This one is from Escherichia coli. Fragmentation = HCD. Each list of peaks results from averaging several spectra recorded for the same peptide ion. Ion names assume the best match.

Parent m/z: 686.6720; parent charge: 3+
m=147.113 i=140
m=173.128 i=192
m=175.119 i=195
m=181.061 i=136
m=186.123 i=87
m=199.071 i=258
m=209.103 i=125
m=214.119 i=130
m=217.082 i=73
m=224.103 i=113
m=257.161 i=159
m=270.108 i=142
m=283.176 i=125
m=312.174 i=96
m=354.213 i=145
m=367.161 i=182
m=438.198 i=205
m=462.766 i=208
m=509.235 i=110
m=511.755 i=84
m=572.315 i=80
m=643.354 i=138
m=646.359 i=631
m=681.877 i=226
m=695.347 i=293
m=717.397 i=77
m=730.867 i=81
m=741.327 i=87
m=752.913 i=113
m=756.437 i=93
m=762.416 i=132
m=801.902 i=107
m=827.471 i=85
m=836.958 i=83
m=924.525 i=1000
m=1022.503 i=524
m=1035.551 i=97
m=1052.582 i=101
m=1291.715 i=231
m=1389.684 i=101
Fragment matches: y1 +K 147.11 | y6 741.33 | y9 +PAL 1022.50 | y9++ 511.76 | y13 1389.68 | y13++ 695.35 | y14++ +A 730.87 | y16++ +AA 801.90 | b2 +ES 217.08 | y5-H3PO4 572.32 | y6-H3PO4 643.35 | y7-H3PO4 756.44 | y8-H3PO4 827.47 | y9-H3PO4 924.53 | y9-H3PO4++ 462.77 | y10-H3PO4 1052.58 | y13-H3PO4 1291.72 | y13-H3PO4++ 646.36 | y14-H3PO4++ 681.88 | y15-H3PO4++ 717.40 | y16-H3PO4++ 752.91 | y18-H3PO4++ 836.96 | b2-H2O 199.07 | b3-H2O 270.11 | b4-H2O 367.16 | b5-H2O 438.20 | b6-H2O 509.24 | AAA internal 214.12
Putative peptide: ESAPAAAAPAAQPALAARS(+79.97)EK (99%)
PTMs: phosphorylation on S19
Calculated mass: 2056.9943 Da
Protein: Dihydrolipoyllysine-residue succinyltransferase component of 2-oxoglutarate dehydrogenase complex (sucB, P0AFG6)
Location: 157-177
Protein's organism: Escherichia coli
Residues whose order the peaks leave open: E1-S2, A3-A5, P9-Q12, P13-L15, A16-E20